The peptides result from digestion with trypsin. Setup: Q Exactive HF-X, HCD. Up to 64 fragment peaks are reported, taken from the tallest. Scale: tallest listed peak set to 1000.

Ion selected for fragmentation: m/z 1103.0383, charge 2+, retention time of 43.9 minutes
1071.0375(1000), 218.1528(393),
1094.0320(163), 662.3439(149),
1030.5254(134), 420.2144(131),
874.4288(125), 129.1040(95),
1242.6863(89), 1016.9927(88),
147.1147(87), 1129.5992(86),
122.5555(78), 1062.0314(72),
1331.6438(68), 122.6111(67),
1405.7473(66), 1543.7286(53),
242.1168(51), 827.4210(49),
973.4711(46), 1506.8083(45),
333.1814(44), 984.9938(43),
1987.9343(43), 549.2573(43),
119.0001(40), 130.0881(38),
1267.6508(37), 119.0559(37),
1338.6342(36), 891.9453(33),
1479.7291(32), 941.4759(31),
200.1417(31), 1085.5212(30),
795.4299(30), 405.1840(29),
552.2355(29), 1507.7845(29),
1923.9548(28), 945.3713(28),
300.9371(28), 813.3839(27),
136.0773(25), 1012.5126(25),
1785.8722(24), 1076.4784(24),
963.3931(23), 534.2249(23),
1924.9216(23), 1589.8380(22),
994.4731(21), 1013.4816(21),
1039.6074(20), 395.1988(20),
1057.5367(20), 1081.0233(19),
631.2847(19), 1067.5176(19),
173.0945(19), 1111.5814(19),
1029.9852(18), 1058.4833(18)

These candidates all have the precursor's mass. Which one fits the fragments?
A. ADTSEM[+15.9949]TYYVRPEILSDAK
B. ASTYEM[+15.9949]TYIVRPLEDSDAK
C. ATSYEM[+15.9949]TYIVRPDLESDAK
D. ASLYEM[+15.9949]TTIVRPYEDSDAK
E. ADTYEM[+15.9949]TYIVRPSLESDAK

ATSYEM[+15.9949]TYIVRPDLESDAK, choice C.

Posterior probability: 0.99
Assigned peaks: y1-H2O at 129.1040, y1-NH3 at 130.0881, imm Y at 136.0773, y1 at 147.1147, b2 at 173.0945, y2-H2O at 200.1417, y2 at 218.1528, b3-H2O at 242.1168, y3 at 333.1814, b4-H2O at 405.1840, y4 at 420.2144, b5-H2O at 534.2249, y5 at 549.2573, b5 at 552.2355, y6 at 662.3439, y14^2+ at 827.4210, y8 at 874.4288, y15^2+ at 891.9453, y16-CH4SO^2+ at 941.4759, b8-H2O at 945.3713, b8 at 963.3931, y16^2+ at 973.4711, y17-CH4SO^2+ at 984.9938, b17^2+ at 994.4731, y9-H2O at 1012.5126, y17^2+ at 1016.9927, b18^2+ at 1029.9852, y9 at 1030.5254, y18^2+ at 1067.5176, parent-CH4SO^2+ at 1071.0375, b9 at 1076.4784, parent-H2O^2+ at 1094.0320, y10-H2O at 1111.5814, y10 at 1129.5992, y11 at 1242.6863, b11-CH4SO at 1267.6508, b11 at 1331.6438, y12 at 1405.7473, b13-CH4SO at 1479.7291, y13 at 1506.8083, b13 at 1543.7286, y14-CH4SO at 1589.8380, b15 at 1785.8722, b17 at 1987.9343